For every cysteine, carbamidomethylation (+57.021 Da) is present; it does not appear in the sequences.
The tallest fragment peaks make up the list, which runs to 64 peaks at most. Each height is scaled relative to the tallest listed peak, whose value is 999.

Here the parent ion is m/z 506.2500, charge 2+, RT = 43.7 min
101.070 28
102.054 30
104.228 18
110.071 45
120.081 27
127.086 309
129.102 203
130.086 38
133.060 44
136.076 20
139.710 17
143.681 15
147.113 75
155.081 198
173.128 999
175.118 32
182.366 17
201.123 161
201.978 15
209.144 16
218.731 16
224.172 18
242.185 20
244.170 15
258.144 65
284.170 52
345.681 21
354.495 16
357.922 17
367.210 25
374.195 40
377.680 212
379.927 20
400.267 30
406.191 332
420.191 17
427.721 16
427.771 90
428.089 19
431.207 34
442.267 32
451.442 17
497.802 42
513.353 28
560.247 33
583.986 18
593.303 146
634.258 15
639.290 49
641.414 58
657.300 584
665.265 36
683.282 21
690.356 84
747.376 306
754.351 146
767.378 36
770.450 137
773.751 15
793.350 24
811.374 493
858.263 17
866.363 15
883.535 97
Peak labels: 147.113 y1, 284.170 y2, 431.207 y3, 560.247 y4, 657.300 y5, 754.351 y6, 377.680 y6(2+), 811.374 y7, 406.191 y7(2+), 201.123 b2, 258.144 b3, 129.102 y1-H2O, 130.086 y1-NH3, 367.210 y3-CH4SO, 593.303 y5-CH4SO, 639.290 y5-H2O, 690.356 y6-CH4SO, 345.681 y6-CH4SO(2+), 747.376 y7-CH4SO, 173.128 a2, 127.086 GP-CO internal, 155.081 GP internal, 102.054 imm E, 110.071 imm H
Leading candidate: SIGPPEM[+15.9949]HK
How sure: firm
Mods: oxidation on M7
Formula: C43H70N12O14S
Calculated mass: 1010.4855 Da
Mass error: -0.1 ppm
Explained intensity: 80%
Source protein: Structural maintenance of chromosomes protein 5 (SMC5, Q8IY18)
Neutral mass: 1010.485 Da

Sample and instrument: Sampled organism(s): Homo sapiens. Digestion enzyme: trypsin. Fragmentation type: HCD.